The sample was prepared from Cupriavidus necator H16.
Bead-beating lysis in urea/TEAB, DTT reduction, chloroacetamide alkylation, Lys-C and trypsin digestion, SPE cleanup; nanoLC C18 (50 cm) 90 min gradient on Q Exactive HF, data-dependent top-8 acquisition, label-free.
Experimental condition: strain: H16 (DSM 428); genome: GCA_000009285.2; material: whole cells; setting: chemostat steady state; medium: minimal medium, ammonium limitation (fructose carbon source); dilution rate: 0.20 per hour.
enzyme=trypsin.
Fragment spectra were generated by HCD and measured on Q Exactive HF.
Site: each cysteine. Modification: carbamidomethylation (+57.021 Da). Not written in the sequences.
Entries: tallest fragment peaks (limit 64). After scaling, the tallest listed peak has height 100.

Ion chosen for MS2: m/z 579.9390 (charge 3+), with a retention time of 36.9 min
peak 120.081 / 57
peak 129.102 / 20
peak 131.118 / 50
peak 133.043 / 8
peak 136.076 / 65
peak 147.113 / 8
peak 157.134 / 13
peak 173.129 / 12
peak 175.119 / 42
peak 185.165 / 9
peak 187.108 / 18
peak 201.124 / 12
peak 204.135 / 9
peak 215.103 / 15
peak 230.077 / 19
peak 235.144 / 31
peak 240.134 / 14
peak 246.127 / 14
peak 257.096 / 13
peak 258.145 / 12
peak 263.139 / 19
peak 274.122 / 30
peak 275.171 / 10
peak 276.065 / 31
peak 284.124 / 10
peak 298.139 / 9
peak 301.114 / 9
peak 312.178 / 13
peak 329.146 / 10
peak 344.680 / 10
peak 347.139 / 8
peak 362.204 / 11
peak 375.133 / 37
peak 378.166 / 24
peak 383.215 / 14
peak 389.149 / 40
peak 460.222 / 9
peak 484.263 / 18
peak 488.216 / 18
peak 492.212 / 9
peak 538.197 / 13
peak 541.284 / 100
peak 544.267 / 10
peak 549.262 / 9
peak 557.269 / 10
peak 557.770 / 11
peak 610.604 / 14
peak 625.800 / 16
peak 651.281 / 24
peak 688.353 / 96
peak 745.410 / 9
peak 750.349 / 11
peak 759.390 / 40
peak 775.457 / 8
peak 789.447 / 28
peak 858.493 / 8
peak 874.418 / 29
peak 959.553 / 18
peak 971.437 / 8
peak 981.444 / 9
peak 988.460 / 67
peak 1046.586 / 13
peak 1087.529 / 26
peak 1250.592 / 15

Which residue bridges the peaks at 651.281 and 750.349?
Taking the difference yields 99.068, in agreement with valine (V), residue mass 99.068.

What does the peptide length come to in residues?
Residues: 15.

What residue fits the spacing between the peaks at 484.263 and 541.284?
Observed difference: 57.021. Matching residue: glycine (G). Residue mass: 57.021.

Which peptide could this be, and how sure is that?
{"LCDVYVNDAFGTAHR": "confident, 99%"}

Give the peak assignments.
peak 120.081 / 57 [F immonium]
peak 129.102 / 20 [?]
peak 131.118 / 50 [?]
peak 133.043 / 8 [C(cam) immonium]
peak 136.076 / 65 [Y immonium]
peak 147.113 / 8 [?]
peak 157.134 / 13 [?]
peak 173.129 / 12 [?]
peak 175.119 / 42 [y1]
peak 185.165 / 9 [?]
peak 187.108 / 18 [int DV-CO]
peak 201.124 / 12 [?]
peak 204.135 / 9 [?]
peak 215.103 / 15 [int DV]
peak 230.077 / 19 [int ND]
peak 235.144 / 31 [int VY-CO]
peak 240.134 / 14 [?]
peak 246.127 / 14 [a2]
peak 257.096 / 13 [?]
peak 258.145 / 12 [?]
peak 263.139 / 19 [int VY]
peak 274.122 / 30 [b2]
peak 275.171 / 10 [?]
peak 276.065 / 31 [int CD]
peak 284.124 / 10 [?]
peak 298.139 / 9 [?]
peak 301.114 / 9 [int NDA]
peak 312.178 / 13 [y2]
peak 329.146 / 10 [int VND]
peak 344.680 / 10 [y6^2+]
peak 347.139 / 8 [?]
peak 362.204 / 11 [?]
peak 375.133 / 37 [int CDV]
peak 378.166 / 24 [int DVY]
peak 383.215 / 14 [y3]
peak 389.149 / 40 [b3]
peak 460.222 / 9 [a4]
peak 484.263 / 18 [y4]
peak 488.216 / 18 [b4]
peak 492.212 / 9 [int YVND]
peak 538.197 / 13 [int CDVY]
peak 541.284 / 100 [y5]
peak 544.267 / 10 [y10^2+]
peak 549.262 / 9 [?]
peak 557.269 / 10 [?]
peak 557.770 / 11 [?]
peak 610.604 / 14 [?]
peak 625.800 / 16 [y11^2+]
peak 651.281 / 24 [b5]
peak 688.353 / 96 [y6]
peak 745.410 / 9 [?]
peak 750.349 / 11 [b6]
peak 759.390 / 40 [y7]
peak 775.457 / 8 [?]
peak 789.447 / 28 [?]
peak 858.493 / 8 [?]
peak 874.418 / 29 [y8]
peak 959.553 / 18 [?]
peak 971.437 / 8 [y9-NH3]
peak 981.444 / 9 [?]
peak 988.460 / 67 [y9]
peak 1046.586 / 13 [?]
peak 1087.529 / 26 [y10]
peak 1250.592 / 15 [y11]

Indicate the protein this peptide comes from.
Phosphoglycerate kinase, chromosomal (cbbKC, P50319), residues 153 to 167 (not unique: other genes encoding it, 2).